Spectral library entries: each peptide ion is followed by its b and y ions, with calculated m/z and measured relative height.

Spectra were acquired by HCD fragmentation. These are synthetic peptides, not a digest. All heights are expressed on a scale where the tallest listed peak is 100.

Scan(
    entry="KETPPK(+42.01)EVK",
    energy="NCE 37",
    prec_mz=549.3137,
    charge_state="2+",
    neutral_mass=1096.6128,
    peak_list=[
    (147.113,11,"y1"),
    (246.181,11,"y2"),
    (258.145,12,"b2"),
    (359.193,11,"b3"),
    (362.205,1,"b6++"),
    (370.221,8,"y6++"),
    (375.224,3,"y3"),
    (545.329,5,"y4"),
    (553.298,2,"b5"),
    (642.382,30,"y5"),
    (723.404,3,"b6"),
    (739.435,100,"y6"),
    (840.483,42,"y7"),
    (852.446,6,"b7"),
    (951.515,13,"b8"),
    (969.525,16,"y8")
]
)

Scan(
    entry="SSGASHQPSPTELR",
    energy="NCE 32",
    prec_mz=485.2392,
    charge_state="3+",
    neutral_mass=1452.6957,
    peak_list=[
    (175.071,22,"b2"),
    (175.119,15,"y1"),
    (232.093,2,"b3"),
    (288.203,10,"y2"),
    (308.177,13,"y5++"),
    (328.143,4,"b7++"),
    (376.670,2,"b8++"),
    (400.219,3,"y7++"),
    (417.246,5,"y3"),
    (518.293,12,"y4"),
    (532.778,7,"y9++"),
    (576.294,4,"y10++"),
    (611.812,4,"y11++"),
    (615.346,76,"y5"),
    (640.323,29,"y12++"),
    (655.279,10,"b7"),
    (683.839,8,"y13++"),
    (702.378,8,"y6"),
    (752.332,1,"b8"),
    (799.431,100,"y7"),
    (927.489,11,"y8")
]
)

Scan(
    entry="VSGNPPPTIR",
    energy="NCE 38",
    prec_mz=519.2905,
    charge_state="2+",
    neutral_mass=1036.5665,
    peak_list=[
    (175.119,7,"y1"),
    (187.108,15,"b2"),
    (244.129,2,"b3"),
    (288.203,2,"y2"),
    (292.182,32,"y5++"),
    (340.708,43,"y6++"),
    (358.172,5,"b4"),
    (486.303,24,"y4"),
    (583.356,55,"y5"),
    (680.409,100,"y6"),
    (794.452,3,"y7"),
    (851.473,13,"y8"),
    (938.505,8,"y9")
]
)

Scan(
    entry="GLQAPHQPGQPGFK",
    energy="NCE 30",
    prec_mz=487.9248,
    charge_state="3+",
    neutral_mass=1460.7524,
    peak_list=[
    (147.113,21,"y1"),
    (171.113,34,"b2"),
    (294.181,9,"y2"),
    (299.171,12,"b3"),
    (351.203,2,"y3"),
    (365.698,5,"y7++"),
    (370.208,2,"b4"),
    (448.255,59,"y4"),
    (498.257,40,"y9++"),
    (546.783,50,"y10++"),
    (582.301,16,"y11++"),
    (633.336,5,"y6"),
    (646.331,14,"y12++"),
    (730.388,100,"y7"),
    (858.447,12,"y8"),
    (995.506,5,"y9"),
    (1092.558,8,"y10")
]
)

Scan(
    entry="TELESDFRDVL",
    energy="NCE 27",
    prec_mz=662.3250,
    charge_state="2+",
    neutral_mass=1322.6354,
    peak_list=[
    (132.102,4,"y1"),
    (231.098,100,"b2"),
    (344.182,24,"b3"),
    (473.224,10,"b4"),
    (502.298,4,"y4"),
    (547.243,13,"b9++"),
    (596.778,4,"b10++"),
    (649.367,20,"y5"),
    (764.394,12,"y6"),
    (851.426,63,"y7"),
    (978.453,3,"b8"),
    (980.468,62,"y8"),
    (1093.552,79,"y9"),
    (1192.548,3,"b10")
]
)

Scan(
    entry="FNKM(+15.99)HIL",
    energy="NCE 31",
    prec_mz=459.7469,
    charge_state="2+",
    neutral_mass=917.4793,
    peak_list=[
    (132.102,23,"y1"),
    (245.186,36,"y2"),
    (262.119,40,"b2"),
    (329.191,9,"y5++"),
    (337.658,48,"b5++"),
    (382.245,51,"y3"),
    (386.213,36,"y6++"),
    (394.200,17,"b6++"),
    (529.280,19,"y4"),
    (537.249,12,"b4"),
    (657.375,36,"y5"),
    (674.308,100,"b5"),
    (771.418,32,"y6")
]
)

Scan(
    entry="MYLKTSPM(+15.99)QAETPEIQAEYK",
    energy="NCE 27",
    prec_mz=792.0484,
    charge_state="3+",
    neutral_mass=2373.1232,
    peak_list=[
    (147.113,12,"y1"),
    (295.111,28,"b2"),
    (310.176,12,"y2"),
    (408.195,12,"b3"),
    (489.251,28,"y8++"),
    (510.256,12,"y4"),
    (539.774,12,"y9++"),
    (548.762,12,"b9++"),
    (584.280,16,"b10++"),
    (637.338,8,"b5"),
    (638.314,12,"y5"),
    (724.370,12,"b6"),
    (751.398,16,"y6"),
    (968.458,16,"b8"),
    (977.494,100,"y8"),
    (1078.542,36,"y9"),
    (1096.517,16,"b9"),
    (1207.584,28,"y10"),
    (1278.621,8,"y11")
]
)

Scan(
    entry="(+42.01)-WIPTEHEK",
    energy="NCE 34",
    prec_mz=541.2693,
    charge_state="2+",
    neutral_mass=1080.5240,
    peak_list=[
    (147.113,3,"y1"),
    (276.155,3,"y2"),
    (342.181,3,"b2"),
    (370.682,40,"y6++"),
    (413.214,15,"y3"),
    (427.224,4,"y7++"),
    (542.257,6,"y4"),
    (643.305,13,"y5"),
    (740.357,100,"y6"),
    (853.441,6,"y7")
]
)

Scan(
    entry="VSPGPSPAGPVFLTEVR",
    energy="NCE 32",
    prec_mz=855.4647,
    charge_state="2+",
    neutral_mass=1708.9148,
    peak_list=[
    (175.119,6,"y1"),
    (187.108,2,"b2"),
    (274.187,16,"y2"),
    (341.182,2,"b4"),
    (403.230,2,"y3"),
    (480.779,1,"y8++"),
    (504.278,5,"y4"),
    (509.290,2,"y9++"),
    (593.335,40,"y11++"),
    (617.362,5,"y5"),
    (636.851,4,"y12++"),
    (685.377,14,"y13++"),
    (713.888,8,"y14++"),
    (762.414,100,"y15++"),
    (764.430,9,"y6"),
    (805.930,8,"y16++"),
    (863.499,1,"y7"),
    (960.551,17,"y8"),
    (1017.573,23,"y9"),
    (1088.610,9,"y10"),
    (1185.663,48,"y11"),
    (1272.695,9,"y12"),
    (1369.747,6,"y13"),
    (1426.769,8,"y14"),
    (1523.822,1,"y15")
]
)

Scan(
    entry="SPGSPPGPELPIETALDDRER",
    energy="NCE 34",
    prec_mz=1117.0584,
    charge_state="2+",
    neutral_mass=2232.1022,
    peak_list=[
    (175.119,32,"y1"),
    (185.092,4,"b2"),
    (242.114,16,"b3"),
    (304.162,14,"y2"),
    (329.146,7,"b4"),
    (460.263,39,"y3"),
    (575.290,39,"y4"),
    (580.273,5,"b7"),
    (714.378,5,"y12++"),
    (806.368,5,"b9"),
    (827.426,16,"y14++"),
    (855.936,21,"y15++"),
    (904.463,25,"y16++"),
    (919.452,5,"b10"),
    (952.989,100,"y17++"),
    (975.485,5,"y8"),
    (996.505,28,"y18++"),
    (1025.016,63,"y19++"),
    (1073.542,7,"y20++")
]
)

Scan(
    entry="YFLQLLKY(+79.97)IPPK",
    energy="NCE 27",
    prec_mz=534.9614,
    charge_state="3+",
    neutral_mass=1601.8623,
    peak_list=[
    (147.113,1,"y1"),
    (244.166,5,"y2"),
    (311.139,14,"b2"),
    (341.218,25,"y3"),
    (413.217,2,"y6++"),
    (424.223,1,"b3"),
    (469.759,2,"y7++"),
    (526.301,5,"y8++"),
    (552.282,1,"b4"),
    (575.291,2,"b8++"),
    (590.331,8,"y9++"),
    (646.873,100,"y10++"),
    (697.332,3,"y5"),
    (720.407,60,"y11++"),
    (825.427,4,"y6"),
    (938.511,3,"y7"),
    (1051.595,3,"y8"),
    (1149.574,2,"b8")
]
)